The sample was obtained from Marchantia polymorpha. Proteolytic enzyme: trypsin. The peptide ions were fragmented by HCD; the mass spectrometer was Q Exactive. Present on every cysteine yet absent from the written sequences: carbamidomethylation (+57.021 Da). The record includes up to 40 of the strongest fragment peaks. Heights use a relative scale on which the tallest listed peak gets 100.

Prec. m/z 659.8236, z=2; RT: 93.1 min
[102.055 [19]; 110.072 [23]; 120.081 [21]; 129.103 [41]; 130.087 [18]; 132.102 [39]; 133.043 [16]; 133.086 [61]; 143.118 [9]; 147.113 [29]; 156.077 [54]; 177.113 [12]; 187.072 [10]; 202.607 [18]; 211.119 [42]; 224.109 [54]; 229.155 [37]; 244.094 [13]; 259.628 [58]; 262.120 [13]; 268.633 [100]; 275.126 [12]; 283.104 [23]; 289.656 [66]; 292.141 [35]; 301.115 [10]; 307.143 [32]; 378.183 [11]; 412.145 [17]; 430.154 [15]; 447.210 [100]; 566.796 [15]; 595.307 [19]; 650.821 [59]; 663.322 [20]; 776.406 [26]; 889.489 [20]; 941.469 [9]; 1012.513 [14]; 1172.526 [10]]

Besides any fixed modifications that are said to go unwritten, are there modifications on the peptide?
None to report.

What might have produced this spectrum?
EGNEIIREACK
Assignment confidence: 0.99

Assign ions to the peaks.
650.821,parent-18^2+
129.103,y1-18
307.143,y2
147.113,y1
776.406,y6
283.104,b3-18
889.489,y7
663.322,y5
595.307,y10^2+
102.055,a1
130.087,y1-17
412.145,b4-18
133.043,imm. C(cam)
430.154,b4
566.796,y9^2+
1012.513,b9
378.183,y3
301.115,b3
1172.526,b10
187.072,b2
941.469,b8